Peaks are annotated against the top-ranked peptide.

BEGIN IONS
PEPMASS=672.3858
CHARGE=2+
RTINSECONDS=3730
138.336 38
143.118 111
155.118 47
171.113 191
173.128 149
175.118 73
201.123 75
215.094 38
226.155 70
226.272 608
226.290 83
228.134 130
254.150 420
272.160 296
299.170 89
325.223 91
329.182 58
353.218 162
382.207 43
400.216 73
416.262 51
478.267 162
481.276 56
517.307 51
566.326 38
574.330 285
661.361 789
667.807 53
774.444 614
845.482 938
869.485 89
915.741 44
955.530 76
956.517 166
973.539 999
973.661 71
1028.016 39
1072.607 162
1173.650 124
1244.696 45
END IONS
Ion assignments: 175.118 y1 +R; 416.262 y4 +GAL; 517.307 y5 +T; 574.330 y6 +G; 661.361 y7 +S; 774.444 y8 +L; 845.482 y9 +A; 973.539 y10 +Q; 1072.607 y11 +V; 1173.650 y12 +T; 1244.696 y13 +A; 171.113 b2 +VA; 272.160 b3 +T; 955.530 y10-H2O; 956.517 y10-NH3; 478.267 y10-H2O^2; 254.150 b3-H2O; 353.218 b4-H2O; 481.276 b5-H2O; 143.118 a2; 173.128 int. TV-CO; 201.123 int. TV; 228.134 int. VQ; 299.170 int. VQA; 329.182 int. TVQ; 400.216 int. ATVQ
Interpretation: VATVQALSGTGALR
Confidence: very strong, 99%
Molecular formula: C57H102N18O19; Precursor error: +0.1 ppm; Bonds covered: 11 of 13; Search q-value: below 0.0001; Species: Chlamydomonas reinhardtii; Observed mass: 1342.757 Da

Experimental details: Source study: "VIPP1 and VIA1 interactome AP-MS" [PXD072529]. Organisms in this study: Synechocystis sp. PCC 6803 and Chlamydomonas reinhardtii. Experimental condition: extract: co-immunoprecipitation eluate, in-gel trypsin digest. The proteins were cleaved with trypsin. Precursors were fragmented using HCD.